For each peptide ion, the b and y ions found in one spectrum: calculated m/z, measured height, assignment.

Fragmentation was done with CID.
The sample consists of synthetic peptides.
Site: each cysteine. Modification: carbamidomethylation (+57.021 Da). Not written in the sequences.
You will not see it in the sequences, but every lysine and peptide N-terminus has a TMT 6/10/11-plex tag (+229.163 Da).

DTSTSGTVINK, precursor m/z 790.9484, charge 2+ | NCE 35
345.197	27 b1
376.276	100 y1
446.245	18 b2
490.319	50 y2
533.277	27 b3
603.403	91 y3
618.854	5 y10²⁺
634.325	41 b4
702.471	36 y4
721.357	41 b5
778.378	27 b6
803.519	14 y5
860.540	55 y6
879.426	23 b7
947.572	41 y7
978.494	41 b8
1048.620	36 y8
1091.578	41 b9
1135.652	27 y9
1205.621	86 b10
1236.700	41 y10

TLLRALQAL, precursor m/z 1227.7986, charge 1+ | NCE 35
444.282	38 y4
557.386	49 b3
671.420	73 y6
713.487	52 b4
784.504	29 y7
897.588	79 y8
1025.667	57 b7
1096.704	100 b8

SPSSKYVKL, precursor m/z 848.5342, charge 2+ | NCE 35
317.202	10 b1
473.292	2 b5²⁺
489.360	17 y2
501.287	2 b3
554.824	6 b6²⁺
588.319	8 b4
598.394	4 y6²⁺
604.358	5 b7²⁺
641.910	2 y7²⁺
690.437	100 y8²⁺
751.492	14 y4
782.987	84 b8²⁺
945.577	7 b5
1108.640	13 b6
1195.781	4 y6
1207.709	14 b7
1282.813	3 y7
1379.866	30 y8